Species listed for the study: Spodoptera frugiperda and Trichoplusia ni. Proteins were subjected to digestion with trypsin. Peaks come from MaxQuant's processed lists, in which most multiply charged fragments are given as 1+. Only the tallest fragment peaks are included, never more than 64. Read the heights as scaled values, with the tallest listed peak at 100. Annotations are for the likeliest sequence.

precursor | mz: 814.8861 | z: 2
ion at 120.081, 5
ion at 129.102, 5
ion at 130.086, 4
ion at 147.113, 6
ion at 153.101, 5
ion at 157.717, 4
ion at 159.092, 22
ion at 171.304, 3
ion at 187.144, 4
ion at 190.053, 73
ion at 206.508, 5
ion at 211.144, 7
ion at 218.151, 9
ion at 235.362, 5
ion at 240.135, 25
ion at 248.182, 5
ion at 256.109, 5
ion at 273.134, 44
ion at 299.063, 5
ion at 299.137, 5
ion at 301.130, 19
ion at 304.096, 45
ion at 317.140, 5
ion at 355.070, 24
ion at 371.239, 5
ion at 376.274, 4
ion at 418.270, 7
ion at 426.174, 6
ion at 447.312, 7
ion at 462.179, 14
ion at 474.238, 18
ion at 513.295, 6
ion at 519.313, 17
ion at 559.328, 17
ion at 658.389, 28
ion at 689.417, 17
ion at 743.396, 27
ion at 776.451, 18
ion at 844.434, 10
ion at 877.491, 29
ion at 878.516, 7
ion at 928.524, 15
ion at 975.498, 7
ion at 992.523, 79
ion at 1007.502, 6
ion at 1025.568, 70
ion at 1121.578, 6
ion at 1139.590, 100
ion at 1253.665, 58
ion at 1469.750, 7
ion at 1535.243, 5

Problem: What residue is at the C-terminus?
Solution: Residue: lysine (K).

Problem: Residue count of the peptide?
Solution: Residue count: 14.

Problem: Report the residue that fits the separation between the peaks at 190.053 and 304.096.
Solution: The peaks are 114.043 apart, matching asparagine (N) with residue mass 114.043.

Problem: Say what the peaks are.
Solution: {"120.081": "immonium F", "129.102": "y1-18", "130.086": "y1-17", "147.113": "y1", "159.092": "immonium W", "190.053": "b1", "218.151": "y2", "273.134": "int(NW-28)", "301.130": "int(NW)", "304.096": "b2", "418.270": "y4", "426.174": "b3-64", "462.179": "a3", "519.313": "y5", "689.417": "y7", "776.451": "y8", "877.491": "y9", "975.498": "y10-17", "992.523": "y10", "1121.578": "y11-18", "1139.590": "y11"}

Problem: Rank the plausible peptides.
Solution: (ac)-M(ox)NWFDTSGLTSLAK
Assignment confidence: secure, 99%
Other possibilities: n/a